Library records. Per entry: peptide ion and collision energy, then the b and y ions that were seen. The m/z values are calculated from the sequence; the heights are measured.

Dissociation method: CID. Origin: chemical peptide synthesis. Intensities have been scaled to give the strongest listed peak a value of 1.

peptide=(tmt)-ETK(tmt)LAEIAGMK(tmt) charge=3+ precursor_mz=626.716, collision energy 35
188.642 0.010 y1^2
359.213 0.050 b1
376.276 0.200 y1
409.263 0.090 b3^2
460.260 0.020 b2
465.805 0.200 b4^2
501.323 0.320 b5^2
507.316 0.070 y2
564.338 0.370 y3
565.845 1.000 b6^2
635.375 0.280 y4
657.905 0.430 b8^2
686.416 0.220 b9^2
709.944 0.050 y9^2
748.459 0.210 y5
751.936 0.050 b10^2
760.468 0.160 y10^2
877.501 0.110 y6
948.539 0.060 y7
1001.640 0.010 b5
1061.623 0.020 y8
1130.682 0.030 b6
1243.766 0.010 b7
1314.803 0.010 b8

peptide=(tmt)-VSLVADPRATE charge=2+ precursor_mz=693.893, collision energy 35
529.355 0.010 b3
573.299 1.000 y5
620.367 0.010 b10^2
628.423 0.020 b4
814.487 1.000 b6

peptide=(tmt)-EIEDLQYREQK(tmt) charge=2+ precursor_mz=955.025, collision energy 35
359.213 0.160 b1
376.276 0.130 y1
472.297 0.080 b2
504.334 0.120 y2
540.804 0.020 y6^2
597.346 0.540 y7^2
601.339 0.180 b3
633.377 0.110 y3
638.840 0.020 b8^2
654.859 0.220 y8^2
703.362 0.020 b9^2
716.366 1.000 b4
719.380 0.040 y9^2
767.391 0.120 b10^2
775.922 0.520 y10^2
789.478 0.080 y4
829.450 0.080 b5
957.509 0.020 b6
1080.600 0.070 y6
1120.572 0.050 b7
1193.684 0.680 y7
1276.673 0.050 b8
1308.711 0.130 y8
1405.716 0.070 b9
1437.754 0.090 y9
1533.775 0.060 b10
1550.838 0.070 y10

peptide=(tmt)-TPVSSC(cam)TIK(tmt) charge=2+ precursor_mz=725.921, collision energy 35
331.218 0.490 b1
375.723 0.010 y4^2
376.276 0.340 y1
462.755 0.020 y6^2
489.360 0.100 y2
512.289 0.020 y7^2
527.339 0.130 b3
560.815 0.270 y8^2
590.407 0.160 y3
614.371 0.110 b4
701.403 0.170 b5
750.438 0.110 y4
837.470 0.170 y5
861.434 0.040 b6
924.502 0.250 y6
962.481 0.070 b7
1023.571 0.030 y7
1075.566 0.110 b8
1120.623 1.000 y8

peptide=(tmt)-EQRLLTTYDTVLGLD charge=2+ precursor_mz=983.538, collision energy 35
359.213 0.030 b1
417.234 0.020 y4
536.322 0.020 b7^2
617.350 0.030 y6
643.372 0.010 b3
675.367 0.670 b9^2
725.891 0.400 b10^2
732.377 0.020 y7
756.457 0.030 b4
775.425 0.420 b11^2
804.436 0.030 y14^2
831.967 0.350 b12^2
860.478 1.000 b13^2
869.541 0.150 b5
895.441 0.050 y8
917.020 0.470 b14^2
970.588 0.020 b6
1071.636 0.050 b7
1234.699 0.030 b8
1349.726 0.080 b9
1450.774 0.030 b10
1549.842 0.070 b11
1607.864 0.020 y14
1662.926 0.020 b12
1719.948 0.020 b13

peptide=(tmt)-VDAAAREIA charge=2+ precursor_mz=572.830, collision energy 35
203.139 0.010 y2
329.239 0.130 b1
407.243 0.300 b6^2
444.266 0.900 b2
471.764 0.640 b7^2
488.283 0.030 y4
515.303 0.090 b3
528.306 0.400 b8^2
586.340 0.210 b4
630.357 0.090 y6
657.377 0.210 b5
701.394 1.000 y7
813.478 0.010 b6
816.421 0.370 y8
942.521 0.020 b7

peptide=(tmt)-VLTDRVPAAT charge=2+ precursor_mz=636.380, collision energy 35
329.239 0.210 b1
359.193 0.090 y4
407.753 0.410 b5^2
442.323 0.120 b2
457.287 0.180 b6^2
458.261 0.050 y5
505.813 0.040 b7^2
541.332 0.290 b8^2
543.370 0.070 b3
576.851 1.000 b9^2
614.362 0.800 y6
658.397 0.410 b4
729.389 0.050 y7
814.498 0.060 b5
830.437 0.140 y8
913.567 0.090 b6
943.521 0.360 y9
1081.657 0.010 b8
1152.694 0.020 b9

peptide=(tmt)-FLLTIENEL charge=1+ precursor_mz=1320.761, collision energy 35
377.239 0.010 b1
490.323 0.050 b2
603.407 0.090 b3
704.454 0.110 b4
718.362 0.110 y6
817.539 0.100 b5
831.446 0.140 y7
944.530 0.320 y8
946.581 0.190 b6
1060.624 0.100 b7
1189.667 1.000 b8

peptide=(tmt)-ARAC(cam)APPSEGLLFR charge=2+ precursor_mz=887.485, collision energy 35
301.207 0.060 b1
322.187 0.010 y2
411.229 0.030 y7^2
435.271 0.030 y3
457.308 0.110 b2
477.263 0.020 b7^2
508.282 0.010 y9^2
520.779 0.020 b8^2
528.346 0.030 b3
543.801 0.010 y10^2
548.355 0.020 y4
585.300 0.100 b9^2
605.377 1.000 y5
613.811 0.350 b10^2
659.335 0.050 y12^2
670.353 0.400 b11^2
688.376 0.060 b4
726.895 0.300 b12^2
734.420 0.040 y6
737.385 0.060 y13^2
759.413 0.300 b5
800.429 0.300 b13^2
821.452 0.090 y7
856.466 0.550 b6
918.504 0.030 y8
953.519 0.020 b7
1015.557 0.450 y9
1040.551 0.090 b8
1086.594 0.120 y10
1169.594 0.760 b9
1226.615 0.060 b10
1246.625 0.110 y11
1317.662 0.330 y12
1339.699 0.110 b11
1452.783 0.190 b12
1599.851 0.360 b13

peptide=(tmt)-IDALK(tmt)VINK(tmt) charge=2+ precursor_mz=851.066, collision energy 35
343.254 0.070 b1
376.276 0.280 y1
458.281 0.350 b2
490.319 0.230 y2
500.334 0.040 b5^2
529.318 0.090 b3
530.368 0.070 y5^2
549.868 0.090 b6^2
586.910 0.040 y6^2
603.403 0.240 y3
606.410 0.070 b7^2
622.429 1.000 y7^2
642.402 0.120 b4
663.431 0.150 b8^2
679.942 0.210 y8^2
702.471 0.210 y4
999.660 0.260 b5
1059.729 0.140 y5
1098.729 0.230 b6
1172.813 0.090 y6
1211.813 0.210 b7
1243.850 0.310 y7
1325.856 0.160 b8
1358.877 0.160 y8

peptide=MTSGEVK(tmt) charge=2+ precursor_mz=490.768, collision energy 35
233.095 0.160 b2
320.127 0.020 b3
331.208 0.020 y4^2
374.724 0.170 y5^2
376.276 1.000 y1
377.149 0.220 b4
425.248 0.120 y6^2
475.344 0.840 y2
506.192 0.200 b5
604.387 0.130 y3
605.260 0.360 b6
661.408 0.170 y4
748.440 0.560 y5
849.488 0.040 y6

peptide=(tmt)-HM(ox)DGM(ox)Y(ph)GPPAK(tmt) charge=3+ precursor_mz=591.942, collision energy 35
272.686 0.090 y3^2
315.149 0.010 b3^2
321.213 0.700 y4^2
343.660 0.060 b4^2
349.724 0.050 y5^2
367.229 0.040 b1
376.276 0.230 y1
417.178 0.150 b5^2
447.313 0.120 y2
471.238 0.030 y6^2
514.265 0.050 b2
538.693 0.540 b6^2
544.366 0.700 y3
567.203 1.000 b7^2
573.267 0.340 y8^2
615.730 0.140 b8^2
629.291 0.200 b3
641.418 0.450 y4
664.256 0.030 b9^2
686.313 0.110 b4
698.440 0.230 y5
699.775 0.120 b10^2
704.298 0.030 y10^2
833.348 0.040 b5
941.469 0.070 y6
1076.378 0.020 b6
1133.399 0.190 b7

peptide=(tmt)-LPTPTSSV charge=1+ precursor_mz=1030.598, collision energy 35
343.254 0.260 b1
440.307 0.050 b2
490.251 0.730 y5
541.355 0.500 b3
591.298 0.050 y6
688.351 1.000 y7
739.455 0.190 b5
826.487 0.240 b6
913.519 0.390 b7

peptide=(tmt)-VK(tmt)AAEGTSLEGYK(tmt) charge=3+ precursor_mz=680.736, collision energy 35
329.239 0.050 b1
343.752 0.050 b2^2
376.276 0.220 y1
379.270 0.060 b3^2
414.789 0.120 b4^2
479.310 0.450 b5^2
507.821 0.130 b6^2
539.339 0.170 y2
558.345 0.270 b7^2
596.361 0.700 y3
601.861 0.620 b8^2
658.403 0.470 b9^2
686.497 0.010 b2
722.924 1.000 b10^2
725.403 0.410 y4
751.435 0.400 b11^2
757.534 0.010 b3
828.571 0.020 b4
832.967 0.150 b12^2
838.487 0.150 y5
856.485 0.110 y12^2
925.519 0.130 y6
957.613 0.060 b5
1014.635 0.040 b6
1026.567 0.030 y7
1083.588 0.120 y8
1115.682 0.030 b7
1202.714 0.030 b8
1212.631 0.030 y9
1283.668 0.010 y10
1315.799 0.010 b9
1354.705 0.010 y11